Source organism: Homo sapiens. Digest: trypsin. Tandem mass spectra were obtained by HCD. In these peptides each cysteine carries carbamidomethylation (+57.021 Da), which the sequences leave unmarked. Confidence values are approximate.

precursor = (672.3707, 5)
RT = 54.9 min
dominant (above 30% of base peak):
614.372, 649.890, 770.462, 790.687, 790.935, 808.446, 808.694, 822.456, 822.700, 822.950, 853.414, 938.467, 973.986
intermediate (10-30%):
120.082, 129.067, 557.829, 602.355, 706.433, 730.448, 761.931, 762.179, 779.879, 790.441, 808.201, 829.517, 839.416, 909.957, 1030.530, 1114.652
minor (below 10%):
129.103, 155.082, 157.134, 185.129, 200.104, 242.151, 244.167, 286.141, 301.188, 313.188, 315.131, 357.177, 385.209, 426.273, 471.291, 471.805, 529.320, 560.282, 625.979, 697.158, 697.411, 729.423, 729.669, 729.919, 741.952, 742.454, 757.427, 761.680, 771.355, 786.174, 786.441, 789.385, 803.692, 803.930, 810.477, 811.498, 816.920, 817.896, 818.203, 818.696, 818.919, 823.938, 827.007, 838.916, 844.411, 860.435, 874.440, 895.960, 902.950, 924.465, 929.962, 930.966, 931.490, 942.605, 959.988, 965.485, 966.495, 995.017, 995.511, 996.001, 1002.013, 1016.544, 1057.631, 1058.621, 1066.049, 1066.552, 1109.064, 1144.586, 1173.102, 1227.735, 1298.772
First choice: AGADEERAETARLTSFIGAIAIGDLVKSTLGPK
P(correct): 99%
Mods: none | Molecular formula: C146H245N41O49 | Monoisotopic mass: 3356.7940 Da | Matched intensity: 50% | From protein: T-complex protein 1 subunit beta (CCT2, P78371) | Residues the ladder does not order: A1-G2, E5-E9, T10-S15, S28-L30, P32-K33
Peaks accounted for:
- imm(F), 120.082
- b2, 129.067
- y1-H2O, 129.103
- internal GP, 155.082
- internal AI-CO, 157.134
- internal AI, 185.129
- b3, 200.104
- internal IGA, 242.151
- y2, 244.167
- internal IGD, 286.141
- y3, 301.188
- internal GAIA, 313.188
- b4, 315.131
- internal AIGD, 357.177
- internal GDLV, 385.209
- y14(3+), 471.291
- y9(2+), 471.805
- y10(2+), 529.320
- y11(2+), 557.829
- y6, 602.355
- y12(2+), 614.372
- b18(3+), 625.979
- y13(2+), 649.890
- y14(2+), 706.433
- y7, 730.448
- y15(2+), 741.952
- y15(2+) iso1, 742.454
- y16(2+), 770.462
- b15(2+), 779.879
- y24(3+), 810.477
- y17(2+), 827.007
- y8, 829.517
- b16-H2O(2+), 844.411
- b16(2+), 853.414
- b17(2+), 909.957
- b18-NH3(2+), 929.962
- b18(2+), 938.467
- y9, 942.605
- b19(2+), 973.986
- b20(2+), 1030.530
- y10, 1057.631
- b21(2+), 1066.049
- b21(2+) iso1, 1066.552
- y11, 1114.652
- y12, 1227.735
- y13, 1298.772